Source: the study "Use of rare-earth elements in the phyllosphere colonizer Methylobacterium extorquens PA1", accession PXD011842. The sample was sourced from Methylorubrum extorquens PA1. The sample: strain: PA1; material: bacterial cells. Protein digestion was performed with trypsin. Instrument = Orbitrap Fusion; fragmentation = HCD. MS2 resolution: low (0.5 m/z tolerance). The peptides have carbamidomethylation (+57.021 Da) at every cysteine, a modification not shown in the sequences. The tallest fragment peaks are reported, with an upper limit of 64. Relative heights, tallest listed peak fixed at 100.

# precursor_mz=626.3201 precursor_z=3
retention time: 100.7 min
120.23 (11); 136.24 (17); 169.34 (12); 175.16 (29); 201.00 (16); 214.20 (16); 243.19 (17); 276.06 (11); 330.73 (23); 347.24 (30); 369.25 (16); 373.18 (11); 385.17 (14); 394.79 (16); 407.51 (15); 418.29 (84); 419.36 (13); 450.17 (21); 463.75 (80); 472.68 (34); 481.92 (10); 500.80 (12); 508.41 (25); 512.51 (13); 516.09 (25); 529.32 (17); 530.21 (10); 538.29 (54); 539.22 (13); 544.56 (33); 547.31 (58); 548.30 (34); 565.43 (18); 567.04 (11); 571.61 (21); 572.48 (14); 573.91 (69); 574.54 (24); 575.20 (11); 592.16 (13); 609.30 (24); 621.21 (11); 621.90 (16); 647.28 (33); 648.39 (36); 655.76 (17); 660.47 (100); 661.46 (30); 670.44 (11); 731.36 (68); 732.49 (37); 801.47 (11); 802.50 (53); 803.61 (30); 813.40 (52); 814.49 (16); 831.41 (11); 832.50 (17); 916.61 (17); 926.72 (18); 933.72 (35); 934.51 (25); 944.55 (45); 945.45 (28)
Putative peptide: RFPDMPSLMAALEAATR
Confidence: 99%
Precursor error: +2.6 ppm
Explained intensity: 62%
Bond coverage: 11 of 16
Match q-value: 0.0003
Protein match: DNA ligase (ligA, A9VWA4)
Location: 590-606
Organism: Methylorubrum extorquens
Neutral mass: 1875.938 Da
Order not fixed by the main ion series: R1-M5, P6-S7
Fragment assignments: 175.16 y1, 276.06 y2, 347.24 y3, 418.29 y4, 547.31 y5, 660.47 y6, 330.73 y6++, 731.36 y7, 802.50 y8, 647.28 b5, 831.41 b7, 944.55 b8, 472.68 b8++, 538.29 b9++, 573.91 b10++, 609.30 b11++, 801.47 b15++, 813.40 b7-H2O, 463.75 b8-H2O++, 373.18 a3 or b6++, 529.32 y5-H2O or b9-H2O++, 120.23 F immonium, 419.36 y4 isotope, 661.46 y6 isotope, 732.49 y7 isotope, 803.61 y8 isotope, 814.49 b7-H2O isotope, 945.45 b8 isotope